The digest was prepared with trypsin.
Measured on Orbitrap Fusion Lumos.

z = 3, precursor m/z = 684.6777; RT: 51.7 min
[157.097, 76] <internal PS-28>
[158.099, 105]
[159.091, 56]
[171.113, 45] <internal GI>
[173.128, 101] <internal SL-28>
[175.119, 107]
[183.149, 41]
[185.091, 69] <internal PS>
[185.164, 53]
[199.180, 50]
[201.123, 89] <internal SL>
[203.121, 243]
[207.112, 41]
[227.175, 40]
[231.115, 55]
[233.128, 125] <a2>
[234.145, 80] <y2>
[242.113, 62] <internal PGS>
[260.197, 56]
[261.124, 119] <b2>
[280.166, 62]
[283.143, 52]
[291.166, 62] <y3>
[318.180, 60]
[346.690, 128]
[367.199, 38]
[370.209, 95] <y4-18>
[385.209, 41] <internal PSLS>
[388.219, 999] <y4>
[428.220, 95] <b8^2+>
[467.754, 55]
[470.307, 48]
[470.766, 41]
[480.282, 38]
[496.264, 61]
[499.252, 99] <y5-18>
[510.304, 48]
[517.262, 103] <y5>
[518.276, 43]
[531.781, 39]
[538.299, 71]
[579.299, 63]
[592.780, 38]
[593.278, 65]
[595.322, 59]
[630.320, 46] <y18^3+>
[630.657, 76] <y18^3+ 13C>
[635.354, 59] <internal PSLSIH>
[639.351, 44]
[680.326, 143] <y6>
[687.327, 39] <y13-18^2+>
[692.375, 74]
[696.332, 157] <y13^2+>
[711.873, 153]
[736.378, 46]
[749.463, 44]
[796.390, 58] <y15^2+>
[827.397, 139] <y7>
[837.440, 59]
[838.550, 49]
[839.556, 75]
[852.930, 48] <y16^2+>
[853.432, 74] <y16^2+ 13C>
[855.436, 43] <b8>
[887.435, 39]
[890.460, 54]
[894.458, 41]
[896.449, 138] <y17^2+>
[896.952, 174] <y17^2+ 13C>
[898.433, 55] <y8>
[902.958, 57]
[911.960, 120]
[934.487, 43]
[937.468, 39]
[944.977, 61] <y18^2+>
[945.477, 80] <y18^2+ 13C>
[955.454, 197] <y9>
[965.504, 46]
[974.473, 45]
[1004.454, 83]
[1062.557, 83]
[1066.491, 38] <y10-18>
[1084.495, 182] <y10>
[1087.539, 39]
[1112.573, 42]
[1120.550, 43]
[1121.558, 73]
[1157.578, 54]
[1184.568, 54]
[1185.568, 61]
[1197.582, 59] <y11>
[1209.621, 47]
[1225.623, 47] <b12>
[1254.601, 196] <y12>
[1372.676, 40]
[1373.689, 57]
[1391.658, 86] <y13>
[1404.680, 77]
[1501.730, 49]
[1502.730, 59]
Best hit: YPSLSIHGIEGAFYEPGSK
Confidence: 0.99
Modified residues: none | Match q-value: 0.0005 | Measured neutral mass: 2051.011 Da